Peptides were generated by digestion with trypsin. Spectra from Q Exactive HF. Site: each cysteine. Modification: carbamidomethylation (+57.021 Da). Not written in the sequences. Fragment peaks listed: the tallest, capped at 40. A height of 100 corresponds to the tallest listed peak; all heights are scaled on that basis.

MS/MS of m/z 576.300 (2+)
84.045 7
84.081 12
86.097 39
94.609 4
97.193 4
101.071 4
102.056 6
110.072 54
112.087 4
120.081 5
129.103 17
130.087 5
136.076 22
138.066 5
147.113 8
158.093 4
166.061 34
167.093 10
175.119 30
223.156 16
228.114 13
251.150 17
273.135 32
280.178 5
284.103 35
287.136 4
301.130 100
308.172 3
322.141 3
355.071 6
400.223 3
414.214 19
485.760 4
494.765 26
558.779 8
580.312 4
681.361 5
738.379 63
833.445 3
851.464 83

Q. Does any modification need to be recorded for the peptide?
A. No, none to report.

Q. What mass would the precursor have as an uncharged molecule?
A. 1150.585 Da = 2 × (m/z − 1.00728).

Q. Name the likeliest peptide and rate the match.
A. YHLGTYIER (prob. 99%)

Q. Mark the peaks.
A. 301.130 b2, 851.464 y7, 738.379 y6, 110.072 H immonium, 86.097 L/I immonium, 273.135 a2, 175.119 y1, 494.765 y8(2+), 136.076 Y immonium, 414.214 b3, 251.150 HL internal, 223.156 HL-CO internal, 84.045 E-H2O immonium, 102.056 E immonium, 681.361 y5, 158.093 y1-NH3, 580.312 y4, 112.087 R-NH3 immonium, 287.136 y2-NH3, 485.760 y8-H2O(2+), 322.141 GTY internal, 308.172 HLG internal, 400.223 y3-NH3

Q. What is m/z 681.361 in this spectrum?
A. Peak m/z 681.361 -> y5: the last 5 residues (TYIER), charge 1+.